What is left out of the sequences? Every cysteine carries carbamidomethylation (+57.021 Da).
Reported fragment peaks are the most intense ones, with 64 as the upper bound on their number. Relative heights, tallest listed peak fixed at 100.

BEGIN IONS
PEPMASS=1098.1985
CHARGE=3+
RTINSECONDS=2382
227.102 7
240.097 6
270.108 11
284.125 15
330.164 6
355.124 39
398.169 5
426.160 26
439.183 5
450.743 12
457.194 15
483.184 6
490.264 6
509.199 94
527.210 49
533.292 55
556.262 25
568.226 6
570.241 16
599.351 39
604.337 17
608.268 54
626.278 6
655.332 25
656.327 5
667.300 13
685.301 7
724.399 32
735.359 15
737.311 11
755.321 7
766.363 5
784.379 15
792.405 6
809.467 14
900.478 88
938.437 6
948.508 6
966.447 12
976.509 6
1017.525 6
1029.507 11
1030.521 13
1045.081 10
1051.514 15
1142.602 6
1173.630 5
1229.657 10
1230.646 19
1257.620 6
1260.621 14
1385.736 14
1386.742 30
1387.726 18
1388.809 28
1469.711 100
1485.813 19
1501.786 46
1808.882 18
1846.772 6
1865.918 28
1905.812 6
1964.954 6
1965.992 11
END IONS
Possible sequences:
1) QQDATVEPETEVVGPELPDDLEPQAAPTSTK selected as M+1: 80%
2) Q[+0.9840]QDATVEPETEVVGPELPDDLEPQAAPTSTK: 5%
Species: Homo sapiens | Neutral mass: 3291.574 Da (M+1 peak)
Matched peaks (best match): y5 533.292, y6 604.337, y9 900.478, y9(2+) 450.743, y10 1029.507, y11 1142.602, y12 1257.620, y14 1469.711, y14(2+) 735.359, y17 1808.882, y18 1865.918, y24(2+) 1260.621, b2-NH3 240.097, b3-NH3 355.124, b4-NH3 426.160, b5-NH3 527.210, b6-NH3 626.278, b7-NH3 755.321, EP internal 227.102, GPE internal 284.125, TVE internal 330.164, EPET internal 457.194, PETEV internal 556.262, PDDLE internal 570.241, PETEVV internal 655.332

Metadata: The sample is from Homo sapiens. Sample details: run type: fraction series; strain: MHCC97H; material: cells; health: hepatocellular carcinoma; method: Q Exactive, data-dependent LC-MS/MS; fraction: fraction 19. Fragmentation method: HCD.